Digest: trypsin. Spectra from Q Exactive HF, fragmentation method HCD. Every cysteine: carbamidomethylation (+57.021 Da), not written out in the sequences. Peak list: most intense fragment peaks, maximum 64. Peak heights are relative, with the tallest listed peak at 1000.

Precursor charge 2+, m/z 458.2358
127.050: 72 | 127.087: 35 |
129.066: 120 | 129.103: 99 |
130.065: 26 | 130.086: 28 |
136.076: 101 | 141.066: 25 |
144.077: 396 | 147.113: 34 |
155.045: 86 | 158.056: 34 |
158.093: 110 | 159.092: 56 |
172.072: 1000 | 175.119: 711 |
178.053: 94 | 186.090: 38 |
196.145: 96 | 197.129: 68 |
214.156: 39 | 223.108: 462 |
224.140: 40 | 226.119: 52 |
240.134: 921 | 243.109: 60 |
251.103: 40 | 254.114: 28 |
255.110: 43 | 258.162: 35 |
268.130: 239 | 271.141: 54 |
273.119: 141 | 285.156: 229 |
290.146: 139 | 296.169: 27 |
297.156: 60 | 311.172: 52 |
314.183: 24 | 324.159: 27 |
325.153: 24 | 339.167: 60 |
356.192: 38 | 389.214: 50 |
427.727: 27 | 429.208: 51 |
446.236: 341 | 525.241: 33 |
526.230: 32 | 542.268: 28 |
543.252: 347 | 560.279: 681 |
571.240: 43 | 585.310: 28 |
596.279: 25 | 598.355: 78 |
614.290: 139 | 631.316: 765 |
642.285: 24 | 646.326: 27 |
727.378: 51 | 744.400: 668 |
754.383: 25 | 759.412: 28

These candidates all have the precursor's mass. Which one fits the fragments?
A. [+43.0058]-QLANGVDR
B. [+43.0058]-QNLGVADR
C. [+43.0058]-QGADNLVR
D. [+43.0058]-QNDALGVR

The peptide is [+43.0058]-QLANGVDR (A).

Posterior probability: 0.90
What each peak is: {"y1": 175.12, "y2": 290.15, "y3": 389.21, "y4": 446.24, "y5": 560.28, "y6": 631.32, "y7": 744.40, "b1": 172.07, "b2": 285.16, "b3": 356.19, "y1-NH3": 158.09, "y2-NH3": 273.12, "y4-NH3": 429.21, "y5-H2O": 542.27, "y5-NH3": 543.25, "y6-NH3": 614.29, "y7-NH3": 727.38, "b2-NH3": 268.13, "b3-NH3": 339.17, "a1": 144.08, "int ANG": 243.11, "int NGV": 271.14}